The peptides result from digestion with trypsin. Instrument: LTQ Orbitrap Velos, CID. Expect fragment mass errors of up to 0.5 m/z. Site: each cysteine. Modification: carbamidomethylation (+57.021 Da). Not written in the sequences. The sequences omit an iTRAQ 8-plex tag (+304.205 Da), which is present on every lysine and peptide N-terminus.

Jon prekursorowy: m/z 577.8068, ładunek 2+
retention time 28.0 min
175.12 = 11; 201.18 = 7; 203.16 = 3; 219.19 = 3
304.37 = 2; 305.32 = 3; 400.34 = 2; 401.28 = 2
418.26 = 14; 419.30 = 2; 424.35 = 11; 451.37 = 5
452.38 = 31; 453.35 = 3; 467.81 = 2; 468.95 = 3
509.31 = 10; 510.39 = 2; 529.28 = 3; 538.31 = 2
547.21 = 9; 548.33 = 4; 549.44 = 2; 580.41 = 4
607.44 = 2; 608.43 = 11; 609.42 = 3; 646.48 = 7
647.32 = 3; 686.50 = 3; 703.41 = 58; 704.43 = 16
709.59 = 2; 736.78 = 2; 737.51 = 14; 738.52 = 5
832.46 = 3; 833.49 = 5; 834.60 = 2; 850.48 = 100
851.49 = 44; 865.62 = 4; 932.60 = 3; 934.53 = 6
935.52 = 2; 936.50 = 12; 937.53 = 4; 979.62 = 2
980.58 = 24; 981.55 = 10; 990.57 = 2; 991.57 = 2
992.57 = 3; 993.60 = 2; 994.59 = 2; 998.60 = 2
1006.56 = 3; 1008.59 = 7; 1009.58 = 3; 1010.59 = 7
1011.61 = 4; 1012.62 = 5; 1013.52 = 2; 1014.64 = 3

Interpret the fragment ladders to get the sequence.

The precursor ion (m/z 577.8068, charge 2+) has a neutral mass of 1153.599 Da.

y ladder from the C-terminus, baseline water + proton = 19.018:
y1 175.12: +156.10 = R
y3 418.26: +243.14 = possibly D + Q, or E + N, or G + W, or R + S
y4 547.21: +128.95 = E
y5 646.48: +99.27 = V
y6 703.41: +56.93 = G
Taking the last y ion from MH+ leaves 451.20 = F with the terminal +304.21

Start at 1.007 (a proton) and follow the b series from the N-terminus:
b1 452.38: +451.37 = F with the terminal +304.21
b2 509.31: +56.93 = G
b3 608.43: +99.12 = V
b4 737.51: +129.08 = E
b5 865.62: +128.11 = Q
b6 980.58: +114.96 = D
Step from the final b ion to the whole peptide (MH+ - H2O): 156.02 = R

The peptide in the match is FGVEQDR, at 1153.603 Da by calculation.

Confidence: 0.99
Matched peaks: 703.41 = y6; 452.38 = b1; 980.58 = b6; 704.43 = y6 iso1; 737.51 = b4; 418.26 = y3; 175.12 = y1; 608.43 = b3; 424.35 = a1; 981.55 = b6 iso1; 509.31 = b2; 547.21 = y4; 646.48 = y5; 738.52 = b4 iso1; 580.41 = a3; 865.62 = b5; 548.33 = y4 iso1; 453.35 = b1 iso1; 529.28 = y4-H2O; 609.42 = b3 iso1; 647.32 = y5 iso1; 400.34 = y3-H2O; 419.30 = y3 iso1; 510.39 = b2 iso1